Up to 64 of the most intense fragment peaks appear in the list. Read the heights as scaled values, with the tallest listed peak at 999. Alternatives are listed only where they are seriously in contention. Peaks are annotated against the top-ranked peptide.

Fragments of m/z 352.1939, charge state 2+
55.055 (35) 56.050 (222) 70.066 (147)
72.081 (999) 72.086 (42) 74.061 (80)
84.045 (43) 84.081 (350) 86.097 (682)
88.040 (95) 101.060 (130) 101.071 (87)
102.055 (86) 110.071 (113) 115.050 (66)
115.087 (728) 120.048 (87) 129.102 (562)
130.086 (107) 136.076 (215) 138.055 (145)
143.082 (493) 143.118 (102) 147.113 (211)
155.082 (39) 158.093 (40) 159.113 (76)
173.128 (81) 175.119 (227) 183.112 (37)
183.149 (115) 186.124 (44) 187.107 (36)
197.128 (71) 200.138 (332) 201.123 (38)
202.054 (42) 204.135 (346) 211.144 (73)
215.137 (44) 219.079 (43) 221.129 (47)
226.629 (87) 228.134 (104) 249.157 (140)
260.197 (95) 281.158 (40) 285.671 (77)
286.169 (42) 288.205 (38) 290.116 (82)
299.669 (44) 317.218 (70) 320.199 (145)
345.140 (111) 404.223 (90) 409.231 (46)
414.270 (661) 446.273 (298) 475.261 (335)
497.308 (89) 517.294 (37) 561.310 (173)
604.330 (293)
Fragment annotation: [(147.113, "y1 +K"), (204.135, "y2 +G"), (317.218, "y3 +L"), (414.270, "y4 +P"), (561.310, "y5 +M[Oxidation]"), (281.158, "y5 2+"), (143.082, "b2 +AA"), (290.116, "b3 +M[Oxidation]"), (129.102, "y1-H2O"), (130.086, "y1-NH3"), (186.124, "y2-H2O"), (187.107, "y2-NH3"), (497.308, "y5-CH4SO"), (249.157, "y5-CH4SO 2+"), (115.087, "a2"), (70.066, "imm. P"), (84.081, "imm. K-NH3"), (86.097, "imm. L/I")]
Leading candidate: AAM[Oxidation]PLGK (almost certain)
Modifications: oxidation on M3
Chemical formula: C30H54N8O9S
Cleavages seen: 5 of 6
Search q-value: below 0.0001
Order not fixed by the main ion series: none

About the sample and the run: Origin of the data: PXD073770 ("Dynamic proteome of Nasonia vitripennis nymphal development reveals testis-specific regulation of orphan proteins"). Sample from Nasonia vitripennis. The proteins had been digested by trypsin. The experiment used Q Exactive HF as its mass spectrometer.